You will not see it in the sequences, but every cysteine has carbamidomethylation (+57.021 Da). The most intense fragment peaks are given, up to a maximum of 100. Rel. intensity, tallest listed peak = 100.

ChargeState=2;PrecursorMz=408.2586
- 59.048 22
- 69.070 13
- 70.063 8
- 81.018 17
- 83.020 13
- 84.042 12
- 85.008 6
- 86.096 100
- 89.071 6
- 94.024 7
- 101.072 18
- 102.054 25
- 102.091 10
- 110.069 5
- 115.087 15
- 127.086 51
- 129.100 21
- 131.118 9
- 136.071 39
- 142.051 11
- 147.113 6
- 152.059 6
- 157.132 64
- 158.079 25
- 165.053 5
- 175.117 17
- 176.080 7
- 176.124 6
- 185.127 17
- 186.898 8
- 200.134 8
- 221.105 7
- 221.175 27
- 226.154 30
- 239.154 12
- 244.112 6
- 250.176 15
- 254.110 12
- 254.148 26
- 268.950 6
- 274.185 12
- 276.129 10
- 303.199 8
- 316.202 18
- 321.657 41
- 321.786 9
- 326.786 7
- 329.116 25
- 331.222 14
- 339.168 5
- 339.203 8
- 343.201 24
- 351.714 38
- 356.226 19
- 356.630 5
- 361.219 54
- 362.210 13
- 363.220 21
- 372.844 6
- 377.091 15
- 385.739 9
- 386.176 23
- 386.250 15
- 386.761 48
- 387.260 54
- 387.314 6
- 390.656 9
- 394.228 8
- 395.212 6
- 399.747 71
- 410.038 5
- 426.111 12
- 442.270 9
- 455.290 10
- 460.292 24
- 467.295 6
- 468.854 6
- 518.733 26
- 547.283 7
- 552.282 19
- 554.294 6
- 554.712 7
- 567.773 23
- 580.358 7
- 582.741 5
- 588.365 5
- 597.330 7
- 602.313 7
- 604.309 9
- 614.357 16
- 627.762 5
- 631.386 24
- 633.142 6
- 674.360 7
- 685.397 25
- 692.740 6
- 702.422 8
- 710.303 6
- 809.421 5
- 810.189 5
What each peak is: y1 +R at 175.117, y2 +V at 274.185, y3 +S at 361.219, y4 +V at 460.292, y5 +K[Carbamyl] at 631.386, y5 2+ at 316.202, y6 +A at 702.422, y6 2+ at 351.714, b2 +LA at 185.127, b3 +K[Carbamyl] at 356.226, b4 +V at 455.290, y4-H2O at 442.270, y5-NH3 at 614.357, y6-NH3 at 685.397, y6-NH3 2+ at 343.201, b3-NH3 at 339.203, a2 at 157.132, precursor-NH3 2+ at 399.747, immonium L/I at 86.096
Top candidate: LAK[Carbamyl]VSVR
ID confidence: high
Mods: carbamylation on K3 | Theoretical neutral mass: 814.5025 Da | Precursor error: +0.2 ppm | Matched intensity: 34% | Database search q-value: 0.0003 | Observed mass: 814.503 Da | Residues whose order the peaks leave open: none

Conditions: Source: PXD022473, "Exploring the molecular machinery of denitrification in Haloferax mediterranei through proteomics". Organism: Haloferax mediterranei ATCC 33500. The sample: strain: R-4 (ATCC 33500); material: membrane fraction (detergent micelles); genotype: wild type; treatment: anaerobic with 50 mM nitrate (denitrifying); time: 6 days anaerobic incubation; medium: 20% salt water with 0.5% yeast extract; extract: Triton X-100 solubilised membrane proteins; method: reversed-phase peptide LC, positive ESI QTOF, Auto MS/MS. Protein digestion was performed with trypsin. The fragments were produced by CID.